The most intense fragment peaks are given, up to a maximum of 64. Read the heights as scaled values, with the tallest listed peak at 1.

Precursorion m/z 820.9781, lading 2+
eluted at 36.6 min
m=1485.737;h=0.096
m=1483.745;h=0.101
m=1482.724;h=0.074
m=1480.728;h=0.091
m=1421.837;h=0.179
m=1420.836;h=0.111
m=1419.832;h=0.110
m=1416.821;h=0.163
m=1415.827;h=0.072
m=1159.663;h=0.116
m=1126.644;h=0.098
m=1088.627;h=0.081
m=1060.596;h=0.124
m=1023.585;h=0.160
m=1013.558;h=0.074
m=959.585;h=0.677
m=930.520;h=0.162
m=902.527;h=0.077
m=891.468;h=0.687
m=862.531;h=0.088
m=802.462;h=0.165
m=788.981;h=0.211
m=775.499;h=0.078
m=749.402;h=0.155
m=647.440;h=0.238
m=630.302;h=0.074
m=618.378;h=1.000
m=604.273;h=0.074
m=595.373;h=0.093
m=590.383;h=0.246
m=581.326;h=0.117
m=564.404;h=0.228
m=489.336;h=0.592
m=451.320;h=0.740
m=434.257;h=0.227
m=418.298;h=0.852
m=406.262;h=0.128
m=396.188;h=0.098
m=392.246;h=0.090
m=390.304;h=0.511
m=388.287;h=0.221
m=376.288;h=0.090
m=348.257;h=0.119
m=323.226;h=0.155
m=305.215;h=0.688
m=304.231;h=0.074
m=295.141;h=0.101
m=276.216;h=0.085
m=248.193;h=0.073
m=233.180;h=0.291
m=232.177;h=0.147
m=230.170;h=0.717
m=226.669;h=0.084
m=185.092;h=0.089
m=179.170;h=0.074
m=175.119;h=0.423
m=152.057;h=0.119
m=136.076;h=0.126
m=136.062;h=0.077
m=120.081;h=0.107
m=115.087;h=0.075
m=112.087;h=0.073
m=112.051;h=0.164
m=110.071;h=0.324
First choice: [+304.2071]-LAEPSQM[+15.9949]LK[+304.2071]
Estimated confidence: very high
Modifications: a TMTpro tag on the N-terminus, oxidation on M7 and a TMTpro tag on K9; Chemical formula: C60[13C]14H127N13[15N]4O21S; Calculated mass: 1639.9464 Da; Intensity explained: 51%; Bond coverage: 7 of 8; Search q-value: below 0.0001; Species: Homo sapiens
Fragment assignments:
y1+: 451.32
y2+: 564.40
y6+: 1023.59
b1+: 418.30
b2+: 489.34
b3+: 618.38
b5+: 802.46
b6+: 930.52
y3-CH4SO+: 647.44
y4-CH4SO+: 775.50
y5-CH4SO+: 862.53
y6-CH4SO+: 959.59
y7-CH4SO+: 1088.63
y8-CH4SO+: 1159.66
b7-CH4SO+: 1013.56
b8-CH4SO+: 1126.64
a1+: 390.30
a3+: 590.38
a6+: 902.53
prec-CH4SO++: 788.98
intact tag: 305.22

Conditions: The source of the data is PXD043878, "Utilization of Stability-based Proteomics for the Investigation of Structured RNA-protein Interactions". Source organism: Homo sapiens. Experimental condition: strain: LNCaP; material: nuclear lysate. Digestion was done with trypsin. The peptide ions were fragmented by HCD; the mass spectrometer was Orbitrap Exploris 480.